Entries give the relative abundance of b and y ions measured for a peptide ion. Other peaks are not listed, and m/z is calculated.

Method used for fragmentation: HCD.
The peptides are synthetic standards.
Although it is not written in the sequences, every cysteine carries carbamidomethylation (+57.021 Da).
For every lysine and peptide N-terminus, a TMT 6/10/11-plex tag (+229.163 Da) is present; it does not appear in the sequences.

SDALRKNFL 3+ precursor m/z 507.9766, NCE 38
MZ:132.102 | relInt:3.0 | annotation:y1
MZ:279.170 | relInt:8.0 | annotation:y2
MZ:317.202 | relInt:5.0 | annotation:b1
MZ:386.729 | relInt:6.0 | annotation:b5^2
MZ:432.229 | relInt:85.0 | annotation:b2
MZ:453.790 | relInt:3.0 | annotation:y5^2
MZ:503.266 | relInt:56.0 | annotation:b3
MZ:510.332 | relInt:3.0 | annotation:y6^2
MZ:545.850 | relInt:100.0 | annotation:y7^2
MZ:565.358 | relInt:3.0 | annotation:b6^2
MZ:603.364 | relInt:11.0 | annotation:y8^2
MZ:616.350 | relInt:14.0 | annotation:b4
MZ:750.471 | relInt:10.0 | annotation:y4
MZ:772.451 | relInt:3.0 | annotation:b5

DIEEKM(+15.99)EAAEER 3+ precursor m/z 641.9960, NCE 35
MZ:175.119 | relInt:56.1 | annotation:y1
MZ:304.162 | relInt:100.0 | annotation:y2
MZ:345.197 | relInt:24.4 | annotation:b1
MZ:458.281 | relInt:7.3 | annotation:b2
MZ:504.241 | relInt:2.4 | annotation:y4
MZ:537.316 | relInt:17.1 | annotation:b5^2
MZ:575.278 | relInt:19.5 | annotation:y5
MZ:587.324 | relInt:17.1 | annotation:b3
MZ:604.811 | relInt:2.4 | annotation:y8^2
MZ:610.833 | relInt:4.9 | annotation:b6^2
MZ:669.332 | relInt:2.4 | annotation:y9^2
MZ:675.355 | relInt:9.8 | annotation:b7^2
MZ:704.321 | relInt:7.3 | annotation:y6
MZ:710.873 | relInt:9.8 | annotation:b8^2
MZ:716.366 | relInt:12.2 | annotation:b4
MZ:746.392 | relInt:12.2 | annotation:b9^2
MZ:790.395 | relInt:7.3 | annotation:y11^2
MZ:810.913 | relInt:26.8 | annotation:b10^2
MZ:875.435 | relInt:17.1 | annotation:b11^2

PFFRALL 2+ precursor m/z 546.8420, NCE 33
MZ:132.102 | relInt:32.2 | annotation:y1
MZ:245.186 | relInt:26.7 | annotation:y2
MZ:389.234 | relInt:100.0 | annotation:b4^2
MZ:424.753 | relInt:47.8 | annotation:b5^2
MZ:474.291 | relInt:45.6 | annotation:b2
MZ:481.295 | relInt:90.0 | annotation:b6^2
MZ:619.393 | relInt:8.9 | annotation:y5
MZ:621.360 | relInt:21.1 | annotation:b3
MZ:766.461 | relInt:17.8 | annotation:y6

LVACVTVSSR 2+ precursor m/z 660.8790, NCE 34
MZ:175.119 | relInt:45.0 | annotation:y1
MZ:262.151 | relInt:7.0 | annotation:y2
MZ:343.254 | relInt:100.0 | annotation:b1
MZ:349.183 | relInt:9.0 | annotation:y3
MZ:442.323 | relInt:53.0 | annotation:b2
MZ:448.251 | relInt:8.0 | annotation:y4
MZ:513.360 | relInt:25.0 | annotation:b3
MZ:549.299 | relInt:12.0 | annotation:y5
MZ:648.367 | relInt:12.0 | annotation:y6
MZ:673.390 | relInt:38.0 | annotation:b4
MZ:772.459 | relInt:28.0 | annotation:b5
MZ:808.398 | relInt:20.0 | annotation:y7
MZ:873.507 | relInt:30.0 | annotation:b6
MZ:879.435 | relInt:51.0 | annotation:y8
MZ:972.575 | relInt:11.0 | annotation:b7
MZ:978.504 | relInt:55.0 | annotation:y9
MZ:1059.607 | relInt:8.0 | annotation:b8

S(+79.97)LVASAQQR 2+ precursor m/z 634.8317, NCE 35
MZ:175.119 | relInt:99.0 | annotation:y1
MZ:303.178 | relInt:21.0 | annotation:y2
MZ:397.169 | relInt:86.0 | annotation:b1
MZ:431.236 | relInt:10.0 | annotation:y3
MZ:502.273 | relInt:24.0 | annotation:y4
MZ:510.253 | relInt:7.0 | annotation:b2
MZ:589.305 | relInt:56.0 | annotation:y5
MZ:609.321 | relInt:50.0 | annotation:b3
MZ:660.342 | relInt:100.0 | annotation:y6
MZ:680.358 | relInt:31.0 | annotation:b4
MZ:759.411 | relInt:72.0 | annotation:y7
MZ:767.390 | relInt:6.0 | annotation:b5
MZ:838.427 | relInt:8.0 | annotation:b6
MZ:872.495 | relInt:88.0 | annotation:y8
MZ:966.486 | relInt:14.0 | annotation:b7
MZ:1094.544 | relInt:7.0 | annotation:b8